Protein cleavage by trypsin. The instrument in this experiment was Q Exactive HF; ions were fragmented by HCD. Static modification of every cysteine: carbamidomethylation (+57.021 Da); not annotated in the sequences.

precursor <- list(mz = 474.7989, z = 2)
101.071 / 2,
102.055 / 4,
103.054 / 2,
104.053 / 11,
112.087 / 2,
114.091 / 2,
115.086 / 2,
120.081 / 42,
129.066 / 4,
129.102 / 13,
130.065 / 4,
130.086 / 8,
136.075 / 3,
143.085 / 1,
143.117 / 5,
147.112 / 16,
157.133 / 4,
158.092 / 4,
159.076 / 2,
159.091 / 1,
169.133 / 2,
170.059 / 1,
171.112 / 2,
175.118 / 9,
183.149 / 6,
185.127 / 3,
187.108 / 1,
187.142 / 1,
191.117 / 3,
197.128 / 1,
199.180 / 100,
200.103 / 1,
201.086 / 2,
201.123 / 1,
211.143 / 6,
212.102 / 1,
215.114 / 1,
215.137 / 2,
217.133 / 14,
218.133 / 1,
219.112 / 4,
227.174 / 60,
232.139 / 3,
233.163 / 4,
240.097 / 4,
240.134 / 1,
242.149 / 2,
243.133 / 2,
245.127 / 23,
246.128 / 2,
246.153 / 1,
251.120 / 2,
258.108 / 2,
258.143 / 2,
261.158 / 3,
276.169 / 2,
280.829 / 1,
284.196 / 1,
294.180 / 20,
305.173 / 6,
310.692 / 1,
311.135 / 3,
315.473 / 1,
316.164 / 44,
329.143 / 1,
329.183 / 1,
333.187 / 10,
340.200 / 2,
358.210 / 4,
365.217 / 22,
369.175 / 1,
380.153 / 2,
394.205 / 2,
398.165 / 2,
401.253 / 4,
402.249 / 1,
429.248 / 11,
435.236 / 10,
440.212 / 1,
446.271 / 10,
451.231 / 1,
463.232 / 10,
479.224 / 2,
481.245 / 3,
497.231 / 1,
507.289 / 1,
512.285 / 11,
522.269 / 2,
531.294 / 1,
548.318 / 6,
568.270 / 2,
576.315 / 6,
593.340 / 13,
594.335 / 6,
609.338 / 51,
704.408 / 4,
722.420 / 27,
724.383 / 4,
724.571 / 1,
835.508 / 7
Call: ILLPFAFK
Confidence in the match: 99%
Modified residues: none; Molecular formula: C50H77N9O9; Monoisotopic mass: 947.5844 Da; Precursor error: -1.2 ppm; Intensity explained: 70%; Observed mass: 947.583 Da; Stretches of unproven order: none
Marked peaks:
* 199.180 = a2
* 227.174 = b2
* 609.338 = y5
* 316.164 = int. PFA
* 120.081 = imm F
* 722.420 = y6
* 245.127 = int. PF
* 365.217 = y3
* 294.180 = y2
* 147.112 = y1
* 217.133 = int. PF-CO
* 129.102 = y1-H2O
* 429.248 = int. LPFA
* 512.285 = y4
* 463.232 = int. PFAF
* 130.086 = y1-NH3
* 835.508 = y7
* 211.143 = int. LP
* 183.149 = int. LP-CO
* 305.173 = y5++
* 358.210 = int. LPF
* 219.112 = int. FA
* 191.117 = int. FA-CO
* 276.169 = y2-H2O
* 218.133 = int. PF-CO isotope